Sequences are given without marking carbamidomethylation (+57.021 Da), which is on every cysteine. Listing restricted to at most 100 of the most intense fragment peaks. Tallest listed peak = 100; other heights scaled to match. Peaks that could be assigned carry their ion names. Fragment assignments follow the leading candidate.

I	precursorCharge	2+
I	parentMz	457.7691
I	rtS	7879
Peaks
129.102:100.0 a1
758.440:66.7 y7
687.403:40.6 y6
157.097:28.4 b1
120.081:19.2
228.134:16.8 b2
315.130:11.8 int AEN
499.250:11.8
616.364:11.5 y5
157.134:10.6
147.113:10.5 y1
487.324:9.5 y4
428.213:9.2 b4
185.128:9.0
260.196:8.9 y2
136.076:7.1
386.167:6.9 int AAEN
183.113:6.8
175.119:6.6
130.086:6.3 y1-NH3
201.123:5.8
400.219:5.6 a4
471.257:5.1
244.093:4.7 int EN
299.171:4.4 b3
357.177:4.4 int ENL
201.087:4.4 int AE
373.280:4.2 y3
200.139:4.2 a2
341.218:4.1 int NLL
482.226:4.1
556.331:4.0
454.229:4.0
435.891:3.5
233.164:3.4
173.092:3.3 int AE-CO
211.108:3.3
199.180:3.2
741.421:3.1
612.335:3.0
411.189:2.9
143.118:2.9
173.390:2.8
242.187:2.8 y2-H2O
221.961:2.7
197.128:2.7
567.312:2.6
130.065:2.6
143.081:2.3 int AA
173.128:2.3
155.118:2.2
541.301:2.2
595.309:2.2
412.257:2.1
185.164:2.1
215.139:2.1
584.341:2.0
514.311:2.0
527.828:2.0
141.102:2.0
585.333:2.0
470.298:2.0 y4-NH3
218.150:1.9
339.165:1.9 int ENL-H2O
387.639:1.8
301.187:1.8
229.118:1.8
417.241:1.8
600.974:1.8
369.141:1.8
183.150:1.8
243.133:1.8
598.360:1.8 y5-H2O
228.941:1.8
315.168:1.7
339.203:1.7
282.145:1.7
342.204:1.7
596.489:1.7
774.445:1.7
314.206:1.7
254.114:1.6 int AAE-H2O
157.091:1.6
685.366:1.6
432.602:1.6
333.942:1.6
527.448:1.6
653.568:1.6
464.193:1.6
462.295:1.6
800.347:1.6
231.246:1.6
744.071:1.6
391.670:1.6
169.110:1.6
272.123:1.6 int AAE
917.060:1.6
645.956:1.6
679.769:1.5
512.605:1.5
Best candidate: [Carbamyl]-LAAENLLK (80%) / VQAENLLK (10%)
More than one peptide fits the precursor and some of the fragments.
Neutral mass: 913.524 Da

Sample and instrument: Label-free metaproteomics of stool microbes from healthy volunteers and ulcerative colitis patients, run in parallel with 16S rRNA sequencing, to find proteins differing between the groups. A subset of samples was also enriched with a biotinylated fluorophosphonate probe to profile active serine hydrolases. Sample details: organism: human gut microbiota; material: fecal microbes (stool). Protease for the digest: trypsin. Data were collected with HCD fragmentation on Orbitrap Fusion.